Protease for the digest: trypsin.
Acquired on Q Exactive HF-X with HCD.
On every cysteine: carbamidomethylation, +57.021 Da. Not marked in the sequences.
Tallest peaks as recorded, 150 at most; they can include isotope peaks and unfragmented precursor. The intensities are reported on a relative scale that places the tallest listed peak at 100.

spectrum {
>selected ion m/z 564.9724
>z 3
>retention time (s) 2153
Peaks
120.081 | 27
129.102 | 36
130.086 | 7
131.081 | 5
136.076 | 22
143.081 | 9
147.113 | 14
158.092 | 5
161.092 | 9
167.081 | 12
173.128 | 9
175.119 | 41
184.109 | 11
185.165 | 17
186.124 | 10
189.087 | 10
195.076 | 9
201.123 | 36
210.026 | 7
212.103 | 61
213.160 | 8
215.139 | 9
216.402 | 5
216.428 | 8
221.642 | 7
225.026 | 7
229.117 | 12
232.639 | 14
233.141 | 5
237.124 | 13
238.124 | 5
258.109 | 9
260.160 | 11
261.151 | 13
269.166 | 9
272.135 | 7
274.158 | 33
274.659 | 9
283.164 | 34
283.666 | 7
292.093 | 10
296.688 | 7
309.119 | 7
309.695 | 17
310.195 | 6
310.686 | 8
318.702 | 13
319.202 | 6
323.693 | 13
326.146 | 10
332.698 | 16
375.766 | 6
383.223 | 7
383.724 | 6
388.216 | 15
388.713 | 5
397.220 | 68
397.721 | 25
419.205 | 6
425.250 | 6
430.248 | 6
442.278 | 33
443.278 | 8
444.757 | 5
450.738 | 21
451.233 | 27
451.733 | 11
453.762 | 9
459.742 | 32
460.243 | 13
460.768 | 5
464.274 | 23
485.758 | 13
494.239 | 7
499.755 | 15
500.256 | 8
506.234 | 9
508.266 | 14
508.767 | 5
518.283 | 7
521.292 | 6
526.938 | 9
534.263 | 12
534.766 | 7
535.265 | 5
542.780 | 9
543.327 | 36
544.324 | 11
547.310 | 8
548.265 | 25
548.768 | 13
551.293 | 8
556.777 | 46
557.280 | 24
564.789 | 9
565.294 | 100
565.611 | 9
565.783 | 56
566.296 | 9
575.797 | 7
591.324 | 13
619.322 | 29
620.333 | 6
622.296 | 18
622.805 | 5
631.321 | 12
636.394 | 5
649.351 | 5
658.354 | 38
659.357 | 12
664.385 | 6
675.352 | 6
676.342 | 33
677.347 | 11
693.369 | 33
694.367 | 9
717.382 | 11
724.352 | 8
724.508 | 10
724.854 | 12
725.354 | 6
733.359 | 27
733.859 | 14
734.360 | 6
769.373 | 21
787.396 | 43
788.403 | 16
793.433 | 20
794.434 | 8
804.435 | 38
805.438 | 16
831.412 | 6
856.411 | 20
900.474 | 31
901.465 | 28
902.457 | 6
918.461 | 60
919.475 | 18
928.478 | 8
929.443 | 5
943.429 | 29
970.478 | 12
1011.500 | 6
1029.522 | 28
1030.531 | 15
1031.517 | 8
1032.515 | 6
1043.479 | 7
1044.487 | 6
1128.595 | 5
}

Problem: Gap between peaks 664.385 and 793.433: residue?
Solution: A difference of 129.048 is observed; it matches glutamate (E), residue mass 129.043.

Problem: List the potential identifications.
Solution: RIGHTVELEDTPAVR
Assignment confidence: 99%

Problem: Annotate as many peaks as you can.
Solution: y1-NH3 158.092; y1 175.119; y4++ 221.642; b4++ 232.639; b4++ isotope 233.141; b5-H2O++ 274.158; b5-H2O++ isotope 274.659; b5++ 283.164; b5++ isotope 283.666; b6-H2O++ 323.693; b6++ 332.698; b7-H2O++ 388.216; b7++ 397.220; b7++ isotope 397.721; y4-NH3 425.250; y4 442.278; y4 isotope 443.278; b8-H2O++ 444.757; y8++ 450.738; b8++ 453.762; b4 464.274; b9++ 518.283; y5 543.327; b5-H2O 547.310; b10++ 575.797; a6 636.394; y6 658.354; y6 isotope 659.357; b6 664.385; y7 787.396; y7 isotope 788.403; b7 793.433; b7 isotope 794.434; y8 900.474; y9 1029.522; y9 isotope 1030.531; y10 1128.595

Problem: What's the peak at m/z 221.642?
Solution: The annotation at m/z 221.642 is y4++, which stands for the last 4 residues (PAVR), charge 2+.

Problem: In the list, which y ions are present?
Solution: y1, y4, y5, y6, y7, y8, y9 and y10.

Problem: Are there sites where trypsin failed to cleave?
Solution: Total missed: 1 (after R1).